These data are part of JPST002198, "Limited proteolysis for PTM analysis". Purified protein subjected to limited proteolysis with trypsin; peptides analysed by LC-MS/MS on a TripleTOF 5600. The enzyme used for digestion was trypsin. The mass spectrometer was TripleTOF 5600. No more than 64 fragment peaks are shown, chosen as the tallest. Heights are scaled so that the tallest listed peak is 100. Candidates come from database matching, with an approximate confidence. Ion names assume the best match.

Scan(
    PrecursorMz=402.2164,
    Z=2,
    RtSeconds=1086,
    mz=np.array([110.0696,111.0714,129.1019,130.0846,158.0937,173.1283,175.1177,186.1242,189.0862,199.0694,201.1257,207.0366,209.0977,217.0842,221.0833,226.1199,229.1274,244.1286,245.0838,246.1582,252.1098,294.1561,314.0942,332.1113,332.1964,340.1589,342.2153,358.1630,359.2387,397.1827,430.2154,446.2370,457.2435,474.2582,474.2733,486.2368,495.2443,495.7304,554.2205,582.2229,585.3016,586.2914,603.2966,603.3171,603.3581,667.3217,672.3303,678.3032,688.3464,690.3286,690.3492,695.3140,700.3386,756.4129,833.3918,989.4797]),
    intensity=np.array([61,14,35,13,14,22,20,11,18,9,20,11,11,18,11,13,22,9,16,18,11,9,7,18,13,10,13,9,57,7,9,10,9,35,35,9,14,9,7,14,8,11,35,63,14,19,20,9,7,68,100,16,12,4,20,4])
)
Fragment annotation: {"175.12": "y1", "246.16": "y2", "359.24": "y3", "474.27": "y4", "603.32": "y5", "690.35": "y6", "201.13": "b2", "158.09": "y1-NH3", "342.22": "y3-NH3", "457.24": "y4-NH3", "229.13": "y4-NH3++", "585.30": "y5-H2O", "586.29": "y5-NH3", "672.33": "y6-H2O", "173.13": "a2", "332.11": "int SED", "358.16": "int EDL"}
Possible peptides: {"LSEDLAR": "99%"}
Chemical formula: C33H58N10O13; Precursor mass error: -0.3 ppm; Bonds covered: 6 of 6; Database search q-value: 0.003; Order taken from the database: none